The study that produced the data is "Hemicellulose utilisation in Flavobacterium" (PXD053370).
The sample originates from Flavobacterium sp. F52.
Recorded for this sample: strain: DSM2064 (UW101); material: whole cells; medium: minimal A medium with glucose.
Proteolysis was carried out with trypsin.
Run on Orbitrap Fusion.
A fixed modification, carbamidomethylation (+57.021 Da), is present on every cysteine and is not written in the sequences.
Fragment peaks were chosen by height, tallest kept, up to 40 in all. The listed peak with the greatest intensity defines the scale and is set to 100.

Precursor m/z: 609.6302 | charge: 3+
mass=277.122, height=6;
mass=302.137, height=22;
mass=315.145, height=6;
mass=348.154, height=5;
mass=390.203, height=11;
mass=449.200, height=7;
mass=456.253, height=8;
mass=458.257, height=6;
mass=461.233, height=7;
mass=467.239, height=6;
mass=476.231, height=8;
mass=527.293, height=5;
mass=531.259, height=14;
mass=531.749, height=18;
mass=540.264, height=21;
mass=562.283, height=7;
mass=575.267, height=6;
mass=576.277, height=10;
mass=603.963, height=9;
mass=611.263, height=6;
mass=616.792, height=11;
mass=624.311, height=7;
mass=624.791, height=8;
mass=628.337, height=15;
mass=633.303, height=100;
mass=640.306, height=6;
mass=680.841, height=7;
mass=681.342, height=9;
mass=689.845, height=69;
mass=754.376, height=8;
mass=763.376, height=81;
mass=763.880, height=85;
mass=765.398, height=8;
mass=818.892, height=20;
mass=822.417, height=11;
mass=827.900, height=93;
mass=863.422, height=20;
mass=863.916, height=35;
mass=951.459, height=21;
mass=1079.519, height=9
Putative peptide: TAEFLWQEGHTAHATK [secure]
Elemental formula: C82H119N23O25 | Matched intensity: 92% | Bond coverage: 12 of 15 | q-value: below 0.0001 | Neutral mass: 1825.869 Da | Order not fixed by the main ion series: H13-K16
Peaks accounted for: 456.253: y4, 527.293: y5 +A, 628.337: y6 +T, 765.398: y7 +H, 822.417: y8 +G, 951.459: y9 +E, 476.231: y9^2+, 1079.519: y10 +Q, 540.264: y10^2+, 633.303: y11^2+ +W, 689.845: y12^2+ +L, 763.376: y13^2+ +F, 827.900: y14^2+ +E, 863.422: y15^2+ +A, 302.137: b3 +TAE, 449.200: b4 +F, 562.283: b5 +L, 531.259: y10-H2O^2+, 531.749: y10-NH3^2+, 624.791: y11-NH3^2+, 680.841: y12-H2O^2+, 681.342: y12-NH3^2+, 754.376: y13-H2O^2+, 818.892: y14-H2O^2+, 603.963: p-NH3^3+, 315.145: internal-WQ, 348.154: internal-AEF, 390.203: internal-EFL, 576.277: internal-EFLW, 763.880: y13^2+ 13C, 863.916: y15^2+ 13C